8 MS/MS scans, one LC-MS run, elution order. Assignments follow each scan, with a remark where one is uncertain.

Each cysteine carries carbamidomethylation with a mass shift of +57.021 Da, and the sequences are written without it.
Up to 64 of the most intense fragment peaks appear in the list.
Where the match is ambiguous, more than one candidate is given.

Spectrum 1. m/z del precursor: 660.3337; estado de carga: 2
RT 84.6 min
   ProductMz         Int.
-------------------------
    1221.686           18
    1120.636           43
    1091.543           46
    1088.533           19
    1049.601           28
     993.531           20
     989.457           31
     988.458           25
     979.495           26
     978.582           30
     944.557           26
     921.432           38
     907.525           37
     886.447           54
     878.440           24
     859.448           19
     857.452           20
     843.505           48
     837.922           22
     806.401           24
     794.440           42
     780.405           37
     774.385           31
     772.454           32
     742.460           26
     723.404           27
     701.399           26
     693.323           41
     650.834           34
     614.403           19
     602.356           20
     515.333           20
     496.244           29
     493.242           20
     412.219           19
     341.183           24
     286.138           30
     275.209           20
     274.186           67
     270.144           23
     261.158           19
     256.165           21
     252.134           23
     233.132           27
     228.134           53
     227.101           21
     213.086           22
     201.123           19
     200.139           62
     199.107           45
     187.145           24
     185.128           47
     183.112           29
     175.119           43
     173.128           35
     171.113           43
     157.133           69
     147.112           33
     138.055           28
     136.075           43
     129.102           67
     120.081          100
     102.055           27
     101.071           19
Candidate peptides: {"NPDFELVATASR": "weak, 60%", "QVGLDIAEAM(+15.99)QK picked at isotope +1": "very weak, 20%"}
The fragments do not clearly separate these candidates.
Assigned peaks, taking the likeliest candidate: 120.081 -> imm F | 886.447 -> b8 | 1091.543 -> y10-NH3 | 175.119 -> y1 | 102.055 -> imm E | 993.531 -> y9

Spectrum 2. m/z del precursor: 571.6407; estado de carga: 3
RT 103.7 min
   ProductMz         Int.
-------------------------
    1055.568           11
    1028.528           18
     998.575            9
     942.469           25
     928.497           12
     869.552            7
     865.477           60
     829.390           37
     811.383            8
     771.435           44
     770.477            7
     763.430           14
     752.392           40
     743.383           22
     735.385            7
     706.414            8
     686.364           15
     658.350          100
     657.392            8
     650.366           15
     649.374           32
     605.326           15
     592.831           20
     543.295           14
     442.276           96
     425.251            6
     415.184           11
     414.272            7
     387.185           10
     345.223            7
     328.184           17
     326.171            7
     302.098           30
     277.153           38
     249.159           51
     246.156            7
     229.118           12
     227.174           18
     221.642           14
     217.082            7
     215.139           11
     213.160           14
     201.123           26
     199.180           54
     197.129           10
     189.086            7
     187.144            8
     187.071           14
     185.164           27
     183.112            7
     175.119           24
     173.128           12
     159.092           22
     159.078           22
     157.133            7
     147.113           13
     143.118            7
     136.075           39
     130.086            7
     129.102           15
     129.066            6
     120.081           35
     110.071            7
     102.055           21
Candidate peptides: {"VLDIGCGGGLLSEPVAR": "very strong, 99%"}
Assigned peaks: 658.350 -> y6 | 442.276 -> y4 | 771.435 -> y7 | 277.153 -> y5-H2O^2+ | 829.390 -> b9 | 185.164 -> a2 | 942.469 -> b10 | 175.119 -> y1 | 102.055 -> imm E | 328.184 -> b3 | 221.642 -> y4^2+ | 213.160 -> b2 | 1055.568 -> b11 | 998.575 -> y10 | 811.383 -> b9-H2O | 246.156 -> y2 | 345.223 -> y3 | 326.171 -> int EPV | 425.251 -> y4-NH3

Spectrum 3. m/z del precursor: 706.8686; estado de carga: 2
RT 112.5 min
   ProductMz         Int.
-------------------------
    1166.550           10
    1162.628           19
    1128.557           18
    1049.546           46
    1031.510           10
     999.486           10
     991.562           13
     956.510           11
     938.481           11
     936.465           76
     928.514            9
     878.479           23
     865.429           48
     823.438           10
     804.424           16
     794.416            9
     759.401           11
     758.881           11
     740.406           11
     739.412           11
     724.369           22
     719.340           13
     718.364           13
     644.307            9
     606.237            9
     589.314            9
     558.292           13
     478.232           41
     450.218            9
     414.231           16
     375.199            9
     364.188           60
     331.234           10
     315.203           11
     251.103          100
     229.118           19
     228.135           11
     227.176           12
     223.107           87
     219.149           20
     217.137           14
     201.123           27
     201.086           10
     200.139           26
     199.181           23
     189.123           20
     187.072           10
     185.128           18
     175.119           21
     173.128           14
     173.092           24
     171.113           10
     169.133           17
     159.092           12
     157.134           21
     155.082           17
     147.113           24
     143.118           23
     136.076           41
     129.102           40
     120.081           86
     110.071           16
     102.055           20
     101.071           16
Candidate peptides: {"SYLLAFEEEIAK": "weak, 50%", "SYLLAFEEELAK": "weak, 50%"}
These differ only by I and L, which have the same mass.
Assigned peaks, taking the likeliest candidate: 251.103 -> b2 | 223.107 -> a2 | 120.081 -> imm F | 936.465 -> y8 | 364.188 -> b3 | 865.429 -> y7 | 1049.546 -> y9 | 136.076 -> imm Y | 129.102 -> y1-H2O | 201.123 -> y2-NH3 | 200.139 -> y2-H2O | 147.113 -> y1 | 199.181 -> int LL-CO | 157.134 -> int LA-CO | 102.055 -> imm E | 1162.628 -> y10 | 185.128 -> int LA | 718.364 -> y6 | 227.176 -> int LL | 331.234 -> y3 | 589.314 -> y5

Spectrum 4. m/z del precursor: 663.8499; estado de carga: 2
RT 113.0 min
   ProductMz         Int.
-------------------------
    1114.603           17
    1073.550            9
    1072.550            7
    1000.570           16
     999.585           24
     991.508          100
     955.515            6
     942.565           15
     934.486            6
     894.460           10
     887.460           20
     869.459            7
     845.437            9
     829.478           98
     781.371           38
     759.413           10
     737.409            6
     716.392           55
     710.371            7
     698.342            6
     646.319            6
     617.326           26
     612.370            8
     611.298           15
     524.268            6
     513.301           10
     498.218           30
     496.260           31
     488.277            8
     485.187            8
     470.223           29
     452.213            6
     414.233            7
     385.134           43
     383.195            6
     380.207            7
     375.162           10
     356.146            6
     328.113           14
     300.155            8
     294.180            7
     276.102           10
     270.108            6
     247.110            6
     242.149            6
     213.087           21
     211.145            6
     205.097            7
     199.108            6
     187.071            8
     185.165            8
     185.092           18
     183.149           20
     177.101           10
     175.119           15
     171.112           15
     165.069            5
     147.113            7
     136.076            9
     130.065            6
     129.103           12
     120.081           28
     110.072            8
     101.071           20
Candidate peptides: {"DPDGIIVELAER": "very strong, 99%"}
Assigned peaks: 829.478 -> y7 | 716.392 -> y6 | 385.134 -> b4 | 498.218 -> b5 | 470.223 -> a5 | 617.326 -> y5 | 999.585 -> y9 | 213.087 -> b2 | 185.092 -> a2 | 1114.603 -> y10 | 611.298 -> b6 | 942.565 -> y8 | 175.119 -> y1 | 328.113 -> b3 | 488.277 -> y4 | 710.371 -> b7 | 934.486 -> b9-H2O | 383.195 -> int PDGI | 270.108 -> int PDG
Probably co-isolated: LGATAVVM(+15.99)QLPIGAETEFK/3 at m/z 664.35, with 147.113 -> y1 | 171.112 -> b2 | 242.149 -> b3 | 294.180 -> y2 | 414.233 -> b5 | 513.301 -> b6 | 524.268 -> y4 | 612.370 -> b7 | 781.371 -> y7 | 887.460 -> b9 | 894.460 -> y8 | 991.508 -> y9

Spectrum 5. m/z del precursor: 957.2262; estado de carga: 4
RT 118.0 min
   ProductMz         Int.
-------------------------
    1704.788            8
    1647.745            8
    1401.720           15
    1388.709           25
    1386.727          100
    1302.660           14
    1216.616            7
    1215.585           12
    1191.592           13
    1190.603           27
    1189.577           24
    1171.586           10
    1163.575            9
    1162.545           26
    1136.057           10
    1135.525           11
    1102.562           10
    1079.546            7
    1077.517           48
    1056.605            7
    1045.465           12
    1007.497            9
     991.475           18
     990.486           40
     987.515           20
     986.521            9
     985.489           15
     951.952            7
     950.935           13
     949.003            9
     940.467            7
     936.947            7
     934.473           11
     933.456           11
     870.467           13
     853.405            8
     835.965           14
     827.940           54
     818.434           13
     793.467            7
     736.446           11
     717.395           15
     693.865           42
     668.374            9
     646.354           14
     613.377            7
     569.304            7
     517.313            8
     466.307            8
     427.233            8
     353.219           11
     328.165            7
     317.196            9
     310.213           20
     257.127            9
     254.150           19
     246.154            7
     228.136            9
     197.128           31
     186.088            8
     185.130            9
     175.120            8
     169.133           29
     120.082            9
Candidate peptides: {"IAGCTVHFVTEGMDEGPVIGQAAVPVLSGDTAESLAAR": "strong, 90%"}
Assigned peaks: 1386.727 -> y14 | 1077.517 -> y11 | 693.865 -> y14^2+ | 990.486 -> y10 | 197.128 -> int PV | 169.133 -> int PV-CO | 1190.603 -> y12 | 1162.545 -> b23-NH3^2+ | 310.213 -> int PVI | 254.150 -> int GPV | 985.489 -> b9 | 717.395 -> y7 | 646.354 -> y6 | 818.434 -> y8 | 950.935 -> b18^2+ | 1215.585 -> b11 | 1135.525 -> b22^2+ | 933.456 -> y9 | 120.082 -> imm F | 257.127 -> int GQA | 185.130 -> b2 | 317.196 -> y3 | 175.120 -> y1 | 1647.745 -> b15 | 186.088 -> int GQ | 517.313 -> y5 | 328.165 -> int GQAA | 246.154 -> y2

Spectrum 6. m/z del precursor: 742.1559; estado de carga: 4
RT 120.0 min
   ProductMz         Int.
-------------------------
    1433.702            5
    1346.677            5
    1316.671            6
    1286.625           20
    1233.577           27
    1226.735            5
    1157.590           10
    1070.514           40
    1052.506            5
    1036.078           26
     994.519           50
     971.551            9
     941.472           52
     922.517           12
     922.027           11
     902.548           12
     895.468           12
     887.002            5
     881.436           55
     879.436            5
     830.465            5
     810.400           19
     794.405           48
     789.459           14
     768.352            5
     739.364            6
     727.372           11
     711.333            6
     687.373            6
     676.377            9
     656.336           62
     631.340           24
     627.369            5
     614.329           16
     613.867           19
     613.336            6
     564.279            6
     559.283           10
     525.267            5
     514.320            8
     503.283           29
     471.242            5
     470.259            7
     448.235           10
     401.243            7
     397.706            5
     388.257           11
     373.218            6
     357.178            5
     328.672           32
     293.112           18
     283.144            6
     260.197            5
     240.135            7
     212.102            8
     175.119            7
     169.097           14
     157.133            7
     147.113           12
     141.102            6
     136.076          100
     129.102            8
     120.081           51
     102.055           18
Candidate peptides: {"AITDLLKPELDAGLHALAVEPAAPGEPTR": "strong, 90%"}
Assigned peaks: 656.336 -> y6 | 328.672 -> y6^2+ | 1036.078 -> b20^2+ | 102.055 -> imm E | 895.468 -> y9 | 922.027 -> b18^2+ | 727.372 -> y7 | 559.283 -> y5 | 448.235 -> y9^2+ | 971.551 -> b19^2+ | 175.119 -> y1 | 157.133 -> a2 | 373.218 -> y3 | 627.369 -> b6
Probably co-isolated: IGIADPDGAALYEFYQNGALK/3 at m/z 742.71, with 147.113 -> y1 | 260.197 -> y2 | 388.257 -> y4 | 470.259 -> b5 | 739.364 -> b8 | 810.400 -> b9 | 881.436 -> b10 | 994.519 -> b11 | 1157.590 -> b12 | 1286.625 -> b13 | 1433.702 -> b14

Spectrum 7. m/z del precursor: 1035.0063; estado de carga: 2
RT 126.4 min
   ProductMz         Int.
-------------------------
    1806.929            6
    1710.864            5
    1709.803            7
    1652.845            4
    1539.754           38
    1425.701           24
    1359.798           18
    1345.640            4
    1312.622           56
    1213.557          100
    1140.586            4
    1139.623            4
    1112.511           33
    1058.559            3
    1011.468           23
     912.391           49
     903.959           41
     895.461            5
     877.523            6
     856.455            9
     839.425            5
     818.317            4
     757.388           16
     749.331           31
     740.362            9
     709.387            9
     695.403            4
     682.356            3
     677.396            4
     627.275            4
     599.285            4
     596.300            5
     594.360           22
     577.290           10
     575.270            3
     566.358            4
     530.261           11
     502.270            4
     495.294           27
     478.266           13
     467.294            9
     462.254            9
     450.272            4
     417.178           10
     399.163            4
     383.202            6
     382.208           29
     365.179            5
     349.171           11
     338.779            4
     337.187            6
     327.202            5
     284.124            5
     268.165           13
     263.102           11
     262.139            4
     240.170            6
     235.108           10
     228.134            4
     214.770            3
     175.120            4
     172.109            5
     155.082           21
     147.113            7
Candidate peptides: {"DFPGLNLVTTVYGDDLSDK": "very strong, 99%"}
Assigned peaks: 1213.557 -> y11 | 1312.622 -> y12 | 912.391 -> y8 | 903.959 -> y17^2+ | 1539.754 -> y14 | 1112.511 -> y10 | 749.331 -> y7 | 382.208 -> int PGLN | 495.294 -> int PGLNL | 1425.701 -> y13 | 1011.468 -> y9 | 594.360 -> int PGLNLV | 155.082 -> int PG | 757.388 -> b7 | 268.165 -> int PGL | 263.102 -> b2 | 349.171 -> y3 | 530.261 -> b5 | 235.108 -> a2 | 417.178 -> b4 | 577.290 -> y5 | 856.455 -> b8 | 740.362 -> b7-NH3 | 462.254 -> y4 | 147.113 -> y1 | 1806.929 -> y17 | 839.425 -> b8-NH3 | 327.202 -> int NLV | 627.275 -> b6-NH3 | 228.134 -> int LN | 1139.623 -> b11-H2O | 1652.845 -> y15 | 1140.586 -> b11-NH3 | 262.139 -> y2 | 502.270 -> a5 | 399.163 -> b4-H2O | 1058.559 -> b10

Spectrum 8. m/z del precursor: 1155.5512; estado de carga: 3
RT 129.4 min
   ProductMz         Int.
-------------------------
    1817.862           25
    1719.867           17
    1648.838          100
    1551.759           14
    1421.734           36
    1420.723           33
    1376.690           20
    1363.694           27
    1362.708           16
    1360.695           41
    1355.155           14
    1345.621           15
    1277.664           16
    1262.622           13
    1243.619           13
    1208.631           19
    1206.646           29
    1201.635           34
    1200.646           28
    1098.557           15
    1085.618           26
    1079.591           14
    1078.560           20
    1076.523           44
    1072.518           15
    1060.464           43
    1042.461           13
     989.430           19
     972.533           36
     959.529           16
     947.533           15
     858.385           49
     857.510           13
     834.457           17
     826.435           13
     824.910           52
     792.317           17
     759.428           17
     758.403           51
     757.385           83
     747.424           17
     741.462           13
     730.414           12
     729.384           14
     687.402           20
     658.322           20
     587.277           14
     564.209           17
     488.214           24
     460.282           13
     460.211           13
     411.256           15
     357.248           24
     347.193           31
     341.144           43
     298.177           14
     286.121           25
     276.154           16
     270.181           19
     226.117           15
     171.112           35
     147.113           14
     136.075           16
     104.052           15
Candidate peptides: {"VAVPQDFPPFGSVGTDMAPMGYDIDVANLIAEK": "strong, 90%"}
Assigned peaks: 1648.838 -> y15 | 757.385 -> b7 | 824.910 -> y15^2+ | 341.144 -> int PQD | 972.533 -> y9 | 1421.734 -> y13 isotope | 171.112 -> b2 | 1420.723 -> y13 | 347.193 -> y3 | 1200.646 -> y11 | 1363.694 -> y12 | 1085.618 -> y10 | 286.121 -> int PMG | 488.214 -> int PQDF | 687.402 -> y6 | 270.181 -> b3 | 564.209 -> int PMGYD | 1719.867 -> y16 | 276.154 -> y2 | 136.075 -> imm Y | 226.117 -> int PQ | 1098.557 -> b10 | 104.052 -> imm M | 1551.759 -> y14 | 147.113 -> y1 | 857.510 -> y8 | 460.282 -> y4

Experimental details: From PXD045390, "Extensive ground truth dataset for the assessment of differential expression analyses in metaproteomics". Proteins were proteolysed with trypsin. Tandem mass spectra were obtained on Orbitrap Exploris 480 by means of HCD fragmentation.